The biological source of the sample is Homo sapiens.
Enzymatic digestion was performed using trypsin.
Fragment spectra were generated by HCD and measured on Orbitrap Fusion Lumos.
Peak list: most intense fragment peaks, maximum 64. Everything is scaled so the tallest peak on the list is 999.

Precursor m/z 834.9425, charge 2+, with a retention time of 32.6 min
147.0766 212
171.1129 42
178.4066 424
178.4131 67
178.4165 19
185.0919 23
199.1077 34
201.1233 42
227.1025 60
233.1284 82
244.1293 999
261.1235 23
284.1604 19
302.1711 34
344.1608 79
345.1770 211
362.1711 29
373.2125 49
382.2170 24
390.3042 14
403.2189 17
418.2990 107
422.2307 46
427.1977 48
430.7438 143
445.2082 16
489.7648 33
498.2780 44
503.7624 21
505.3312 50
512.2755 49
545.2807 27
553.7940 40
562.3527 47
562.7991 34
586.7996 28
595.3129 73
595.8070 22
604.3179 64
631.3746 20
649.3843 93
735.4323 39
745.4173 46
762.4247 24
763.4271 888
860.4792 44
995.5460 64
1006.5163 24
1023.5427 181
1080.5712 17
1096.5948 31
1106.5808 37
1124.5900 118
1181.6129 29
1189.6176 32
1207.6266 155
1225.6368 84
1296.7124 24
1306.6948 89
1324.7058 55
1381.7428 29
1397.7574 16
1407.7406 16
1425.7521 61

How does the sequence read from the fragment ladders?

Neutral precursor mass: 1667.870 Da, from m/z 834.9425 at charge 2+.

y series (read from the C-terminus; start 19.018, water plus a proton):
y1 147.0766: +128.0588 = Q
y2 244.1293: +97.0527 = P
y3 345.1770: +101.0477 = T
From: last y ion; to: whole peptide (MH+); difference: 1323.70 = a gap, not read here

Beginning at a proton (1.007), read the b ions from the N-terminus:
b1 418.2990: +417.2917 = L/I with the terminal +304.21
b2 505.3312: +87.0322 = S
b3 562.3527: +57.0215 = G
b4 649.3843: +87.0316 = S
b5 763.4271: +114.0428 = N
b6 860.4792: +97.0521 = P
b7 1023.5427: +163.0635 = Y
b8 1124.5900: +101.0473 = T
b9 1225.6368: +101.0468 = T
b10 1324.7058: +99.0690 = V
b11 1425.7521: +101.0463 = T
Last b -> MH+ - H2O (whole peptide): 225.12 = a mass that would fit P + Q

The spectrum is assigned to [TMTpro]-LSGSNPYTTVTPQ, calculated mass 1667.869 Da. The steps do not tell L from I, so the letters chosen there are not shown by the ladders.

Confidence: firm
Explained peaks: y1 = 147.0766; internal TP-CO = 171.1129; internal TP = 199.1077; internal TV = 201.1233; y2-NH3 = 227.1025; internal PY-CO = 233.1284; y2 = 244.1293; internal PY = 261.1235; internal TTV-H2O = 284.1604; internal TTV = 302.1711; internal PYT-H2O = 344.1608; y3 = 345.1770; internal PYT = 362.1711; a1 = 390.3042; internal TTVT = 403.2189; b1 = 418.2990; b2 = 505.3312; b3 = 562.3527; b4-H2O = 631.3746; b4 = 649.3843; a5 = 735.4323; b5-H2O = 745.4173; b5 = 763.4271; b6 = 860.4792; a7 = 995.5460; b7-NH3 = 1006.5163; b7 = 1023.5427; a8 = 1096.5948; b8-H2O = 1106.5808; b8 = 1124.5900; b9-H2O = 1207.6266; b9 = 1225.6368; a10 = 1296.7124; b10-H2O = 1306.6948; b10 = 1324.7058; a11 = 1397.7574; b11-H2O = 1407.7406; b11 = 1425.7521